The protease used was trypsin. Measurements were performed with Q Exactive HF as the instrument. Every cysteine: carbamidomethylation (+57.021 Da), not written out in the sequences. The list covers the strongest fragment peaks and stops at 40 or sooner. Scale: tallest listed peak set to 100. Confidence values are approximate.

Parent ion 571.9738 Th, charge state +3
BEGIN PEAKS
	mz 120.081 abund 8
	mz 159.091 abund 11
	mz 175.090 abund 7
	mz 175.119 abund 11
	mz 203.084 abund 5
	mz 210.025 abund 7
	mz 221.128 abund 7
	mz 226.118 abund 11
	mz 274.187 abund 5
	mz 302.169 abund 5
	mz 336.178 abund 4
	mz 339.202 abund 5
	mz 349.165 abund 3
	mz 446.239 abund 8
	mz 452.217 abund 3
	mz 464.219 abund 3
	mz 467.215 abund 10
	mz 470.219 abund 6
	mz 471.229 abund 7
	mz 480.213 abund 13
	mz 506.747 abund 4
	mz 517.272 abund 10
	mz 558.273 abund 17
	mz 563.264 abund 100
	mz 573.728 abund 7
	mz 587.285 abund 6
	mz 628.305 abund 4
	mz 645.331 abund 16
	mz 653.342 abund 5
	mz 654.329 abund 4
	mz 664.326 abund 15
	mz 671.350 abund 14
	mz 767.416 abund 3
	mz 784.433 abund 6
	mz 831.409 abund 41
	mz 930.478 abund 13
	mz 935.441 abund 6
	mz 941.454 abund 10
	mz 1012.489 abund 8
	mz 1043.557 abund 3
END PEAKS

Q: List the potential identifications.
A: {"QLGFPQIVWQNEVR": "99%"}

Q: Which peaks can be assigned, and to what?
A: y6 at 831.409, y5 at 645.331, b6 at 671.350, y7 at 930.478, y1 at 175.119, immonium W at 159.091, y4 at 517.272, immonium F at 120.081, b4 at 446.239, b7 at 784.433, int PQI at 339.202, b6-H2O at 653.342, y2 at 274.187, b6-NH3 at 654.329, y5-NH3 at 628.305, y8 at 1043.557

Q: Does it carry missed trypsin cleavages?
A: No missed sites.

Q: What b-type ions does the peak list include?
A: b4, b6 and b7.

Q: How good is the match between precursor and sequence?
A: The calculated m/z equals 571.9739; accordingly, the error equals -0.2 ppm.